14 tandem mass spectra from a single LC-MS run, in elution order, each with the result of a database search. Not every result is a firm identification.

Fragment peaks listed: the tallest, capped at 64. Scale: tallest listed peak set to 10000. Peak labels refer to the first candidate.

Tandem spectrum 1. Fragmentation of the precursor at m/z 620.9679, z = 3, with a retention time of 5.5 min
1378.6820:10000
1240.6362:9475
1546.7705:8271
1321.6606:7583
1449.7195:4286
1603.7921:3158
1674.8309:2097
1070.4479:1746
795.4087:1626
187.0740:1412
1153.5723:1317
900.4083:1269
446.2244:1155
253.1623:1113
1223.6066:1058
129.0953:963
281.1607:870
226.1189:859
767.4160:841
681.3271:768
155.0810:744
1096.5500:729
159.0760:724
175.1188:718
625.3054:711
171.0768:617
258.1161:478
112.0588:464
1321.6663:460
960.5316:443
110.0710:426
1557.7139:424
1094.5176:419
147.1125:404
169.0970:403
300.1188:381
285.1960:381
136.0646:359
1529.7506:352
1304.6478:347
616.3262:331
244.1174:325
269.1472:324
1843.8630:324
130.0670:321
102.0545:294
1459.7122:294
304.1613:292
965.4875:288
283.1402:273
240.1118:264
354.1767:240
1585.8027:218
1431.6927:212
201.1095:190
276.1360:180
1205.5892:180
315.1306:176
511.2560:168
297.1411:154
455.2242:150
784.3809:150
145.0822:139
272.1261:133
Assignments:
175.1188  y1+ +R
304.1613  y2+ +E
1096.5500  y11+
1153.5723  y12+ +G
1321.6606  y14+ +PA
1378.6820  y15+ +G
1449.7195  y16+ +A
1546.7705  y17+ +P
1603.7921  y18+ +G
1674.8309  y19+ +A
187.0740  b2+ +GE
315.1306  b4+ +AG
272.1261  y5-H2O++
681.3271  y15-NH3++
1529.7506  y17-NH3+
159.0760  a2+
155.0810  int(GP)
169.0970  int(PA)
171.0768  int(P(+15.99)G)
226.1189  int(AGP)
283.1402  int(GPAG)
300.1188  int(P(+15.99)GE)
102.0545  imm(E)
Candidate sequences:
- GEAGPAGPAGPAGPRGSP(+15.99)GER (0.60)
- GEAGPAGPAGP(+15.99)AGPRGSPGER (0.10)
- GEAGPAGPAGPAGP(+15.99)RGSPGER (0.05)
Positional isomers that this scan does not fully resolve.

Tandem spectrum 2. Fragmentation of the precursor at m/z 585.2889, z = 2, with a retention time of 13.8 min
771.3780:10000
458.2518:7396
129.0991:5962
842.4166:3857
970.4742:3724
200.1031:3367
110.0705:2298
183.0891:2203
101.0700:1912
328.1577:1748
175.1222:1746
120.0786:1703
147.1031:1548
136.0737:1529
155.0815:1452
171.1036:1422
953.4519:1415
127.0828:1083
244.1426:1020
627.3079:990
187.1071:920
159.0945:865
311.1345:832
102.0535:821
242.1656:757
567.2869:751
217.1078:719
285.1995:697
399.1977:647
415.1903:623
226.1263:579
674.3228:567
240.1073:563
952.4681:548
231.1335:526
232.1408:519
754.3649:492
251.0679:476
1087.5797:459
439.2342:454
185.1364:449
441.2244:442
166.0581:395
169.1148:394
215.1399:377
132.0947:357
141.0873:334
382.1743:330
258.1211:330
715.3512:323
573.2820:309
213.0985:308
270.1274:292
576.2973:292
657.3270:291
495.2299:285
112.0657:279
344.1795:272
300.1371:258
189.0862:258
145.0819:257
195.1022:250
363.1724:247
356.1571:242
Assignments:
175.1222  y1+ +R
458.2518  y3+ +PW
573.2820  y4+ +D
674.3228  y5+ +T
771.3780  y6+ +P
842.4166  y7+ +A
970.4742  y8+ +Q
200.1031  b2+ +AQ
328.1577  b3+ +Q
399.1977  b4+ +A
441.2244  y3-NH3+
952.4681  y8-H2O+
953.4519  y8-NH3+
311.1345  b3-NH3+
382.1743  b4-NH3+
101.0700  imm(Q)
159.0945  imm(W)
Candidate sequences:
- AQQAPTDPWR (0.99)
Calculated mass: 1168.5625 Da; Precursor mass error: +0.6 ppm; Bonds covered: 7 of 9; Residues whose order the peaks leave open: A1-Q2, P8-W9

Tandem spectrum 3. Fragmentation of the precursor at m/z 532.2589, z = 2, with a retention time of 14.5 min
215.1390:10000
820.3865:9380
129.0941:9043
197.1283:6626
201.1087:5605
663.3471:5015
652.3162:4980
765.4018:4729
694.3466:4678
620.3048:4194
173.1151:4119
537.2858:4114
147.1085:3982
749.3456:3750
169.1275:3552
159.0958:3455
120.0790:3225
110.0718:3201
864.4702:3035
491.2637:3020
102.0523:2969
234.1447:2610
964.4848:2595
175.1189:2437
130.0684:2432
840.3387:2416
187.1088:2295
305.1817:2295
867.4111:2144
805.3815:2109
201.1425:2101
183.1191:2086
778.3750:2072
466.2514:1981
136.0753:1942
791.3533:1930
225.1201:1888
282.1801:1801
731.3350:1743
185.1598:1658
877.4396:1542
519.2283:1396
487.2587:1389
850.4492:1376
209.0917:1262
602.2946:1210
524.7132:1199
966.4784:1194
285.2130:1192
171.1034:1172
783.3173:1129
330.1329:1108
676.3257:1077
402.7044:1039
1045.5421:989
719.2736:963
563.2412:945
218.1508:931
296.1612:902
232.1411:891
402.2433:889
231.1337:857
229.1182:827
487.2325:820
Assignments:
234.1447  y2+ +SK
305.1817  y3+ +A
491.2637  y4+ +W
620.3048  y5+ +E
749.3456  y6+ +E
820.3865  y7+ +A
602.2946  y5-H2O+
731.3350  y6-H2O+
225.1201  b2-H2O+
296.1612  b3-H2O+
215.1390  a2+
Candidate sequences:
- EIAEEWASK with an M+1 precursor (0.99)
Calculated mass: 1061.5029 Da; Bonds covered: 6 of 8; Residues whose order the peaks leave open: E1-I2, S8-K9

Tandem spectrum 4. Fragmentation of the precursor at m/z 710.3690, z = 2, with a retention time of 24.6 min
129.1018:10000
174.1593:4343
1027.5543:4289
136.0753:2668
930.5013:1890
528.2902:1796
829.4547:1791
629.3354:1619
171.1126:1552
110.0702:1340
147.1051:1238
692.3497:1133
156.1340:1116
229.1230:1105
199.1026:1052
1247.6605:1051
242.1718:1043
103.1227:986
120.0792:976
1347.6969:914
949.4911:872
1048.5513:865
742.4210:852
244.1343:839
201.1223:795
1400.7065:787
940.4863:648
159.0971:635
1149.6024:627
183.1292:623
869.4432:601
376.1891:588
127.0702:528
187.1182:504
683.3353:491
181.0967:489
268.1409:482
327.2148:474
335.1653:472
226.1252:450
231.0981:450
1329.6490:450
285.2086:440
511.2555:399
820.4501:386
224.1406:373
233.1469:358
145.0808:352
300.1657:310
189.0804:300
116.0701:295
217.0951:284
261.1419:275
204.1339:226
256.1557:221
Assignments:
528.2902  y4+
629.3354  y5+ +T
742.4210  y6+ +L
829.4547  y7+ +S
930.5013  y8+ +T
1027.5543  y9+ +P
201.1223  a2+
136.0753  imm(Y)
Candidate sequences:
- IDYPTSLTPQQR with an M+1 precursor (0.99)
Calculated mass: 1417.7201 Da; Bonds covered: 6 of 11; Residues whose order the peaks leave open: I1-Y3, P9-R12

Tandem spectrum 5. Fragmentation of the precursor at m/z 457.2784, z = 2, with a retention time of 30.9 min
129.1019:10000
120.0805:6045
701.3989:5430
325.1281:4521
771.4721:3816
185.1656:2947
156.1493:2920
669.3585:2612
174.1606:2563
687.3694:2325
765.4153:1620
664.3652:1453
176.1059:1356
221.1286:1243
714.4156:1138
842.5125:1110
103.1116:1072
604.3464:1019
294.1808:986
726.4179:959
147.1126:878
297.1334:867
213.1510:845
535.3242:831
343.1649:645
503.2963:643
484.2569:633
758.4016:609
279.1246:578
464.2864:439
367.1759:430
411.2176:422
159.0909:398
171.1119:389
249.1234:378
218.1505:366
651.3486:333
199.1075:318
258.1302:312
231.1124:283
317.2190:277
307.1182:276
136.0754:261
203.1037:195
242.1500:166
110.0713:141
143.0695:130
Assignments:
147.1126  y1+ +K
218.1505  y2+ +A
317.2190  y3+ +V
503.2963  y4+ +W
604.3464  y5+ +T
701.3989  y6+ +P
129.1019  y1-H2O+
185.1656  a2+
159.0909  imm(W)
Candidate sequences:
- VLPTWVAK (0.99)
Calculated mass: 912.5433 Da; Precursor mass error: -1.1 ppm; Bonds covered: 6 of 7; Residues whose order the peaks leave open: V1-L2

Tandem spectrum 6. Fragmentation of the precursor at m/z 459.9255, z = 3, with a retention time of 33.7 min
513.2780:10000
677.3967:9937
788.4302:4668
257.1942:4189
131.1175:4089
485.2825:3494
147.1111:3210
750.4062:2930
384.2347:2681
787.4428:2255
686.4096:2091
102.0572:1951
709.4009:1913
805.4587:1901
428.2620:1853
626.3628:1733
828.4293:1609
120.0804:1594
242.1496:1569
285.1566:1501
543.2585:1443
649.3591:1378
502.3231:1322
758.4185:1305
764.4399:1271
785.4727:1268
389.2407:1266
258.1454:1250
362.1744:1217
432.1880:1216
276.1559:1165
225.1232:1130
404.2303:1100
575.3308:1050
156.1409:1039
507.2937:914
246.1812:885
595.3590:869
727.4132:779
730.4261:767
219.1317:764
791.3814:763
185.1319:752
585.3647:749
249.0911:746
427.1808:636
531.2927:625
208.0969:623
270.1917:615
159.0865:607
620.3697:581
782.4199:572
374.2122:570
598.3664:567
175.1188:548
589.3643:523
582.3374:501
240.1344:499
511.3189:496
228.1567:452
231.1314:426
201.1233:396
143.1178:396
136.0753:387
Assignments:
147.1111  y1+ +K
276.1559  y2+ +E
389.2407  y3+ +I
502.3231  y4+ +L
649.3591  y5+ +M(+15.99)
750.4062  y6+ +T
270.1917  b2+ +RI
384.2347  b3+ +N
513.2780  b4+ +E
626.3628  b5+ +L
727.4132  b6+ +T
258.1454  y2-H2O+
585.3647  y5-CH4SO+
686.4096  y6-CH4SO+
709.4009  b6-H2O+
485.2825  a4+
598.3664  a5+
362.1744  int(LTM(+15.99))
374.2122  int(M(+15.99)LI)
Candidate sequences:
- RINELTM(+15.99)LIEK with an M+2 precursor (0.99)
Calculated mass: 1374.7541 Da; Bonds covered: 9 of 10; Residues whose order the peaks leave open: R1-I2

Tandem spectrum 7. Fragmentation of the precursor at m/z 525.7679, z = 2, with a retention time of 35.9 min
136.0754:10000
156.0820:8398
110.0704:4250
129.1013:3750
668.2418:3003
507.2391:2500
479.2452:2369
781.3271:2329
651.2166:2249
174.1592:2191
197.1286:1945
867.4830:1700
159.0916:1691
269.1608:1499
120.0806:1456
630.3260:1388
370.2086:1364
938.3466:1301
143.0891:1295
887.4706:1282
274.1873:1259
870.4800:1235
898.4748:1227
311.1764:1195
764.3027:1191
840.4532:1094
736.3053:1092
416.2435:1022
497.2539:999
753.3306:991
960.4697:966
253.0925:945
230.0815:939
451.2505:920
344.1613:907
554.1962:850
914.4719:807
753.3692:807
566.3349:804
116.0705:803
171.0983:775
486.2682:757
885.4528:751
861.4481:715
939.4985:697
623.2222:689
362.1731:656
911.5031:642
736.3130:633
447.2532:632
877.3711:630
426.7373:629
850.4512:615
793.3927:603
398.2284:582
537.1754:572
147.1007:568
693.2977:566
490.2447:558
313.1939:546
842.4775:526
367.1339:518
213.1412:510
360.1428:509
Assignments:
274.1873  y2+ +VR
486.2682  y4+ +PD
861.4481  y7+ +DLF
120.0806  imm(F)
Candidate sequences:
- STDLFPDVR with an M+1 precursor (0.40)

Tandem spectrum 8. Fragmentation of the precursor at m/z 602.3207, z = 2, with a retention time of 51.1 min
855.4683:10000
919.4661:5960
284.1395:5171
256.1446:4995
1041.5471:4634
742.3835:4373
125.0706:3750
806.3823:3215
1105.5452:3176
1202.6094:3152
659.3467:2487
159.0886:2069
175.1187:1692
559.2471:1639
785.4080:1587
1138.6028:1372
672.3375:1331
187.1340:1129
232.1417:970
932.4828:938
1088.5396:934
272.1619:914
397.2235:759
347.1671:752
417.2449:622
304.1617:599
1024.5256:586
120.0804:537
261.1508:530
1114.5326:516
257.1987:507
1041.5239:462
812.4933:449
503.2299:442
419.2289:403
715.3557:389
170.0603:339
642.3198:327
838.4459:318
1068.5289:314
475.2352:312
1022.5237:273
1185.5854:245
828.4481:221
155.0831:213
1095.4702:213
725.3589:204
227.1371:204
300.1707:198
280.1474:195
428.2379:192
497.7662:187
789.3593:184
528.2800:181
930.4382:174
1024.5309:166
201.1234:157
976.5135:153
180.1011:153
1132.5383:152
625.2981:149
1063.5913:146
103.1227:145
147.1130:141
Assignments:
175.1187  y1+ +R
232.1417  y2+ +G
347.1671  y3+ +D
559.2471  y5+ +PD
672.3375  y6+ +L
785.4080  y7+ +I
932.4828  y8+ +F
272.1619  b3+ +SAL
419.2289  b4+ +F
120.0804  imm(F)
Candidate sequences:
- SALFILPDDGR (0.85)
Calculated mass: 1202.6295 Da; Precursor mass error: -2.2 ppm; Bonds covered: 7 of 10; Residues whose order the peaks leave open: S1-L3, P7-D8

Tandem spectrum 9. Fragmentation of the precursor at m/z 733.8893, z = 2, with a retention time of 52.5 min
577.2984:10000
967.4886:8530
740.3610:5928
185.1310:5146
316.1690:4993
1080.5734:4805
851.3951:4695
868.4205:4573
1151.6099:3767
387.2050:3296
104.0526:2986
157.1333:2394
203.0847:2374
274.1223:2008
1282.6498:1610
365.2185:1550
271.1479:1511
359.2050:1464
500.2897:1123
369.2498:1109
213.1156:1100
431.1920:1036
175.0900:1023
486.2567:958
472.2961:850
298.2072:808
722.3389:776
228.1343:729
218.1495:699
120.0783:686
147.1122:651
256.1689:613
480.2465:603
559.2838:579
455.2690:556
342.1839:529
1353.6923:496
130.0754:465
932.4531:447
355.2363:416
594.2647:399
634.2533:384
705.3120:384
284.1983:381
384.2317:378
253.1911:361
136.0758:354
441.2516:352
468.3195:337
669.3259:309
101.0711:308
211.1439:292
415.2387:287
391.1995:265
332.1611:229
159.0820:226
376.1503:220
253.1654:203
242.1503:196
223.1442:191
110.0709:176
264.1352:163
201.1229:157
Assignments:
147.1122  y1+ +K
218.1495  y2+ +A
365.2185  y3+ +F
480.2465  y4+ +D
577.2984  y5+ +P
740.3610  y6+ +Y
868.4205  y7+ +Q
967.4886  y8+ +V
1080.5734  y9+ +L
1151.6099  y10+ +A
1282.6498  y11+ +M
1353.6923  y12+ +A
185.1310  b2+ +LA
316.1690  b3+ +M
387.2050  b4+ +A
500.2897  b5+ +L
201.1229  y2-NH3+
559.2838  y5-H2O+
851.3951  y7-NH3+
157.1333  a2+
472.2961  a5+
175.0900  int(AM-CO)
203.0847  int(AM)
228.1343  int(VQ)
274.1223  int(AMA)
284.1983  int(ALV)
376.1503  int(YPD)
391.1995  int(VQY)
415.2387  int(MALV)
431.1920  int(PDFA)
101.0711  imm(Q)
104.0526  imm(M)
136.0758  imm(Y)
Candidate sequences:
- LAMALVQYPDFAK (0.99)
Calculated mass: 1465.7639 Da; Precursor mass error: +0.1 ppm; Bonds covered: 12 of 12; Residues whose order the peaks leave open: none

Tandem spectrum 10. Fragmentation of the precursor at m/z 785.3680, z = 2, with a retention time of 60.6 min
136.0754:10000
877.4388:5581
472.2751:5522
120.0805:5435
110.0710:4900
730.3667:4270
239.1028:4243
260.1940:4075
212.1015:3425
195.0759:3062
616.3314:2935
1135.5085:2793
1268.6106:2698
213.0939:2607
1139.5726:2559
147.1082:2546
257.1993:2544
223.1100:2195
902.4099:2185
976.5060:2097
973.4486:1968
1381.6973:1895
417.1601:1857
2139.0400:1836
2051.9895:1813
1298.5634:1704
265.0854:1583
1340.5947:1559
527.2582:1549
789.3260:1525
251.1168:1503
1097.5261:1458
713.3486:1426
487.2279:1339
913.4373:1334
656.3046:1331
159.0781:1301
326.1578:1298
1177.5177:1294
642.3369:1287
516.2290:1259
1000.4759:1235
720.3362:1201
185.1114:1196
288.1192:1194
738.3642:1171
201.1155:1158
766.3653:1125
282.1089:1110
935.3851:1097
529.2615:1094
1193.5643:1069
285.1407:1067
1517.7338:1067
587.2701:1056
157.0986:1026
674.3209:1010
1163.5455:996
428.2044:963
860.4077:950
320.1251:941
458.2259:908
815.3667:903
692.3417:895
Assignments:
239.1028  y2+ +YG
159.0781  b2+ +SA
288.1192  b3+ +E
417.1601  b4+ +E
516.2290  b5+ +V
587.2701  b6+ +A
789.3260  b8+ +SD
902.4099  b9+ +I
973.4486  b10+ +A
136.0754  imm(Y)
Candidate sequences:
- SAEEVASDIAALSSYG (0.99)
Calculated mass: 1568.7206 Da; Precursor mass error: +0.5 ppm; Bonds covered: 9 of 15; Residues whose order the peaks leave open: S1-A2, S7-D8, A11-S14, Y15-G16

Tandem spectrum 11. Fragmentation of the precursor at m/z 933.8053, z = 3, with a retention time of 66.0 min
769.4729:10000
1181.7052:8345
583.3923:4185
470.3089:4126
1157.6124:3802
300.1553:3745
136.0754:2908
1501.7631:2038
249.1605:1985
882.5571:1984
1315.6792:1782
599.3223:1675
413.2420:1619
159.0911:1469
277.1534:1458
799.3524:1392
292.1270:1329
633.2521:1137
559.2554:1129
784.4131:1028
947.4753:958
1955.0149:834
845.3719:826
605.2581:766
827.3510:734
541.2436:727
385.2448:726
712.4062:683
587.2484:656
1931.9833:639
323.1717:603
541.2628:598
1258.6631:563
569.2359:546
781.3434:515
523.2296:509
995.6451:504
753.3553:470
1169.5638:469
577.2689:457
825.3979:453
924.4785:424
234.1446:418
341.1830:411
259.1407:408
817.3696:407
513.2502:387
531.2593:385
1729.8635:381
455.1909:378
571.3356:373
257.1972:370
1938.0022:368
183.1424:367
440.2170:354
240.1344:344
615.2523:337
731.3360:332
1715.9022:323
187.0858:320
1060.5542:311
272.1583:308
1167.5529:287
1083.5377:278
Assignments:
234.1446  y2+ +SK
784.4131  y7+
947.4753  y8+ +Y
1060.5542  y9+ +L
1157.6124  y10+ +P
1258.6631  y11+ +T
1315.6792  y12+ +G
1501.7631  y13+ +W
1715.9022  y15+ +TI
1955.0149  y18+ +PAA
277.1534  b2+ +LY
440.2170  b3+ +Y
731.3360  b5+ +QY
845.3719  b6+ +N
1938.0022  y18-NH3+
259.1407  b2-H2O+
1167.5529  b10-H2O+
249.1605  a2+
240.1344  int(PAA)
341.1830  int(PAAT)
455.1909  int(YYQ)
569.2359  int(YQYN)
136.0754  imm(Y)
159.0911  imm(W)
Candidate sequences:
- LYYQYNPAATIWGTPLYWGHAVSK (0.99)
Calculated mass: 2798.3857 Da; Precursor mass error: +3.0 ppm; Bonds covered: 13 of 23; Residues whose order the peaks leave open: L1-Y2, Q4-Y5, P7-A9, T10-I11, W18-V22, S23-K24

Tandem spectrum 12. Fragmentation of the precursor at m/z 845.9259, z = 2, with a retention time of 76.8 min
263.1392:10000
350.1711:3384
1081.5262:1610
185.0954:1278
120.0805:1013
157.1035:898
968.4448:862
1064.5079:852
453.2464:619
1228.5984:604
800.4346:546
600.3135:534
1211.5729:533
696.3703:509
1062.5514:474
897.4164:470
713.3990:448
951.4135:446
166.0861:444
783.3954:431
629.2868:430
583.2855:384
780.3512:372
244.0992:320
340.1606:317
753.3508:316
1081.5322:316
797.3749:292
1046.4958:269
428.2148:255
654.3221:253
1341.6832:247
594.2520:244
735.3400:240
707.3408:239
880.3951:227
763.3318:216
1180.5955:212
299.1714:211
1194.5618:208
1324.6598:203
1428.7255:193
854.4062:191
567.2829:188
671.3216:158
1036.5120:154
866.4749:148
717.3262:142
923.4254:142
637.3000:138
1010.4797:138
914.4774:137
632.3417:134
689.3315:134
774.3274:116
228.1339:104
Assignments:
166.0861  y1+ +F
263.1392  y2+ +P
350.1711  y3+ +S
1062.5514  y10+
299.1714  b3+ +ALN
428.2148  b4+ +E
629.2868  b6+ +SN
797.3749  b8+ +PA
854.4062  b9+ +G
968.4448  b10+ +N
1081.5262  b11+ +I
1228.5984  b12+ +F
1341.6832  b13+ +I
1428.7255  b14+ +S
780.3512  b8-NH3+
951.4135  b10-NH3+
1064.5079  b11-NH3+
1211.5729  b12-NH3+
1324.6598  b13-NH3+
228.1339  int(LN)
340.1606  int(NPAG)
453.2464  int(PAGNI)
600.3135  int(PAGNIF)
120.0805  imm(F)
Candidate sequences:
- ALNESNPAGNIFISPF (0.99)
Calculated mass: 1689.8362 Da; Precursor mass error: +0.6 ppm; Bonds covered: 11 of 15; Residues whose order the peaks leave open: A1-N3, S5-N6, P7-A8

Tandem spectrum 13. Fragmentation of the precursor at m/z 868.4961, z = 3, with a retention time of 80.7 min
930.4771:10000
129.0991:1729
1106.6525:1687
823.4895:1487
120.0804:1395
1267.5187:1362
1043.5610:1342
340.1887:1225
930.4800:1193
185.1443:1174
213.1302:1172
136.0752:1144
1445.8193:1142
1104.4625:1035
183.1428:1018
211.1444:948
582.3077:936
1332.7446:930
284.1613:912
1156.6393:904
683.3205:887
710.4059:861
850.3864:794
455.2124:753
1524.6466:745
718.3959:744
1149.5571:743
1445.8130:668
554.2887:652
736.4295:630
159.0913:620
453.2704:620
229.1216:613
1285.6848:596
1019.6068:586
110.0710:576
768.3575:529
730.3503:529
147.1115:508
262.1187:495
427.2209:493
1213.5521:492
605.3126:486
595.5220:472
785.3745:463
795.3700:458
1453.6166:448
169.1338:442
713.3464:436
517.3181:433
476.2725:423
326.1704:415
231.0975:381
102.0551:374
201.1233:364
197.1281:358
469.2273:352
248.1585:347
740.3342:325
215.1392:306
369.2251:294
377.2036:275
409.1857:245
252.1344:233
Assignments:
147.1115  y1+ +K
248.1585  y2+ +T
377.2036  y3+ +E
476.2725  y4+ +V
605.3126  y5+ +E
718.3959  y6+ +I
930.4771  y8+ +PD
1043.5610  y9+ +I
1156.6393  y10+ +L
1285.6848  y11+ +E
710.4059  b6+
823.4895  b7+ +I
1019.6068  b9+ +PV
1106.6525  b10+ +S
1445.8193  b13+ +PLE
284.1613  int(PVS)
326.1704  int(IPD)
340.1887  int(PIE)
427.2209  int(SPLE)
453.2704  int(PLEL)
455.2124  int(PDIE)
469.2273  int(PIEE)
582.3077  int(PIEEI)
683.3205  int(PDIEVE)
102.0551  imm(E)
Candidate sequences:
- IKPIEEIPVSPLELIPDIEVETK with an M+2 precursor (0.99)
Calculated mass: 2600.4564 Da; Bonds covered: 14 of 22; Residues whose order the peaks leave open: I1-E6, P8-V9, P11-L12, P16-D17

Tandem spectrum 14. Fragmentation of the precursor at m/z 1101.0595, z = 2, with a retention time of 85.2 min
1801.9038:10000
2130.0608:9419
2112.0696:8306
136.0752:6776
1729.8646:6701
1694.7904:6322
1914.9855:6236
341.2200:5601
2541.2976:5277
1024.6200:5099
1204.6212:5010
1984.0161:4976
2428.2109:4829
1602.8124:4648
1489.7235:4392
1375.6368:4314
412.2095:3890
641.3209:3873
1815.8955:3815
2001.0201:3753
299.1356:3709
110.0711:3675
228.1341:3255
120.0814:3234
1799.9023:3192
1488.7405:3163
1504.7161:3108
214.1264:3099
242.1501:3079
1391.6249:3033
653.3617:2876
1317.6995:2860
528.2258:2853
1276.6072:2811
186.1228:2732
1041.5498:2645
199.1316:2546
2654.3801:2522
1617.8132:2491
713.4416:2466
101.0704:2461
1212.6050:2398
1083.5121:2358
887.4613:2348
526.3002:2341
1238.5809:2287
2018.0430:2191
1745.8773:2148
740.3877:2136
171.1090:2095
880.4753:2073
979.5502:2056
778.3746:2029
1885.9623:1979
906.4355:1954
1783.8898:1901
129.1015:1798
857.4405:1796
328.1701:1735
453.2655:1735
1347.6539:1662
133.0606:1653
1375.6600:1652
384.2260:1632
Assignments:
341.2200  y3+ +PPK
1041.5498  y11+
1204.6212  y12+ +Y
1317.6995  y13+ +I
1914.9855  y18+
129.1015  y1-H2O+
136.0752  imm(Y)
Candidate sequences:
- GLDYYTGLIYEAVTAASAPPK with an M+1 precursor (0.40)
- GLDYYTGIIYEAVTAASAPPK with an M+1 precursor (0.25)
These differ only by I and L, which have the same mass.

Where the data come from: The peptides result from digestion with trypsin.